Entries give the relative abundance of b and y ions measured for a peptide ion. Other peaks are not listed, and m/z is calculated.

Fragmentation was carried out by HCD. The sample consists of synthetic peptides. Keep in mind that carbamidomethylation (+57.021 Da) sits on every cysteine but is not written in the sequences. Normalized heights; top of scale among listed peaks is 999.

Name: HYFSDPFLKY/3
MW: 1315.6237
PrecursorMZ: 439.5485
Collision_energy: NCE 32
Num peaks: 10
182.081 448 y1
301.130 999 b2
310.176 770 y2
334.194 404 y5^2
423.260 331 y3
448.198 213 b3
535.230 150 b4
570.329 257 y4
650.257 647 b5
667.381 185 y5

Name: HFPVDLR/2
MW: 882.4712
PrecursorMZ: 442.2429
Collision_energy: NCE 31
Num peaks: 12
175.119 117 y1
285.135 740 b2
288.203 999 y2
300.179 41 y5^2
373.713 11 y6^2
403.230 24 y3
481.256 3 b4
502.298 18 y4
596.283 39 b5
599.351 926 y5
709.367 2 b6
746.420 188 y6

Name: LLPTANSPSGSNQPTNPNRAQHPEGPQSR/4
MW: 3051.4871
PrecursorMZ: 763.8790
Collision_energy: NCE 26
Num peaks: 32
175.119 15 y1
227.175 293 b2
385.693 236 y7^2
425.276 26 b4
496.313 43 b5
544.284 73 y5
595.963 182 y16^3
610.356 22 b6
638.649 17 y17^3
676.663 35 y18^3
724.681 34 y20^3
737.369 174 y13^2
753.692 58 y21^3
770.379 201 y7
786.043 999 y22^3
794.390 78 y14^2
815.053 388 y23^3
844.914 68 y15^2
853.068 353 y24^3
876.747 371 y25^3
893.441 557 y16^2
907.438 31 y8
910.429 183 y26^3
931.122 24 b27^3
942.780 980 y27^3
957.470 23 y17^2
1014.491 29 y18^2
1086.518 48 y20^2
1130.034 14 y21^2
1178.561 158 y22^2
1222.077 42 y23^2
1314.617 19 y25^2

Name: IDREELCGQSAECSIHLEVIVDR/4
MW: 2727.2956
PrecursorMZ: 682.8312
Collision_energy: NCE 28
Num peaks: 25
175.119 319 y1
229.118 123 b2
290.146 71 y2
301.187 76 y5^2
389.214 85 y3
458.713 154 b7^2
490.780 65 y8^2
502.298 200 y4
551.253 75 b9^2
601.367 104 y5
643.305 519 b5
670.853 244 y11^2
730.409 148 y6
735.375 405 y12^2
743.009 65 b19^3
756.389 679 b6
770.893 661 y13^2
814.409 999 y14^2
843.493 247 y7
878.438 209 y15^2
906.949 276 y16^2
916.419 266 b7
973.441 115 b8
980.552 209 y8
1101.499 98 b9

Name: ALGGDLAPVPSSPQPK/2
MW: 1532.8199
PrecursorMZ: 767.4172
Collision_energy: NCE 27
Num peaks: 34
147.113 2 y1
185.128 79 b2
242.150 16 b3
244.166 58 y2
299.171 16 b4
372.224 2 y3
414.198 266 b5
420.235 1 y8^2
468.761 32 y9^2
469.277 96 y4
504.280 19 y10^2
527.282 151 b6
556.309 28 y5
560.822 1 y11^2
598.320 281 b7
618.335 1 y12^2
643.341 11 y6
646.846 1 y13^2
675.357 7 y14^2
695.372 10 b8
731.899 3 y15^2
740.394 346 y7
794.441 45 b9
839.462 19 y8
891.493 1 b10
936.515 999 y9
978.525 2 b11
1007.552 209 y10
1065.557 3 b12
1120.636 43 y11
1235.663 13 y12
1290.669 5 b14
1292.684 7 y13
1349.706 27 y14

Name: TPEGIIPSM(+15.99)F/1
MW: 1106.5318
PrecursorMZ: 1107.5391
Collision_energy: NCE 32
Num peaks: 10
199.108 66 b2
313.122 209 y2
328.150 64 b3
385.172 343 b4
400.154 142 y3
497.206 999 y4
498.256 890 b5
610.291 191 y5
611.340 335 b6
708.393 22 b7